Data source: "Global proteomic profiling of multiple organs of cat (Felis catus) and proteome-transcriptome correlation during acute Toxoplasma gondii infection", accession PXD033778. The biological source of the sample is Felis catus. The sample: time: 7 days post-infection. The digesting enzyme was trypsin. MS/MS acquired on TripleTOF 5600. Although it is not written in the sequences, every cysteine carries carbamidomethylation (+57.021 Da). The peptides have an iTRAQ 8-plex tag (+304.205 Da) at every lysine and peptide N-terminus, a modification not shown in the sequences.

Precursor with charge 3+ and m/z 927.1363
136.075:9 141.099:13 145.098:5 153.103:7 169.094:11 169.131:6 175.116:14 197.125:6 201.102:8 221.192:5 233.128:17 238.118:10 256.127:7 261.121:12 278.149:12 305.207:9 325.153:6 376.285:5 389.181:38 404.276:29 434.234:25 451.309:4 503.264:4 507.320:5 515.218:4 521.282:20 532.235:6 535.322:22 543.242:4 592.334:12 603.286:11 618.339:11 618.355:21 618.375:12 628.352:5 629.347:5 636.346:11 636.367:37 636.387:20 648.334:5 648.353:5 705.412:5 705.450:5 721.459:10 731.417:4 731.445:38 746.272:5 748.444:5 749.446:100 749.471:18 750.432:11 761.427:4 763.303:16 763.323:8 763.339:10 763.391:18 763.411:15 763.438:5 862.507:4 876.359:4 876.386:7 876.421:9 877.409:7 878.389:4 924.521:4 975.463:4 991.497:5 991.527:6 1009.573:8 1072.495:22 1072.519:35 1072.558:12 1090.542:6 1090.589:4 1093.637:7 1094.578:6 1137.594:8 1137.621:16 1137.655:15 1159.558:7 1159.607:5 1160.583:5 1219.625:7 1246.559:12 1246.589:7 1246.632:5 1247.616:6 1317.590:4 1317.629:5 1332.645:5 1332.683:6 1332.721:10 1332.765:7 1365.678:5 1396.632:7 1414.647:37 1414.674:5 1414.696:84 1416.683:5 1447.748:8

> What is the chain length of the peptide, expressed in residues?
It contains 23 residues.

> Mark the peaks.
* 136.075 = Y immonium
* 175.116 = y1
* 238.118 = y4^2
* 256.127 = int(PAS)
* 376.285 = a1
* 389.181 = int(PYQ)
* 404.276 = b1
* 507.320 = a2
* 515.218 = y5-17
* 535.322 = b2
* 603.286 = y6
* 618.355 = b3-18
* 636.367 = b3
* 721.459 = a4
* 731.445 = b4-18
* 749.446 = b4
* 763.323 = y7
* 876.386 = y8
* 877.409 = y17-17^2
* 975.463 = y9
* 1009.573 = b6
* 1072.519 = y10
* 1137.621 = b7
* 1159.558 = y11
* 1246.589 = y12
* 1317.629 = y13
* 1414.674 = y14

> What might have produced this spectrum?
VMTIPYQPMPASSPVICAGGQDR (99%)

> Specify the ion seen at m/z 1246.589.
m/z: 1246.589 | Ion: y12 | Description: the last 12 residues (SSPVICAGGQDR), charge 1+

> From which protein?
K Homology domain-containing protein (PCBP1, A0ABI7ZIP3), residues 178 to 200.

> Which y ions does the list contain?
y1, y4, y6, y7, y8, y9, y10, y11, y12, y13 and y14.

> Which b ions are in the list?
b1, b2, b3, b4, b6 and b7.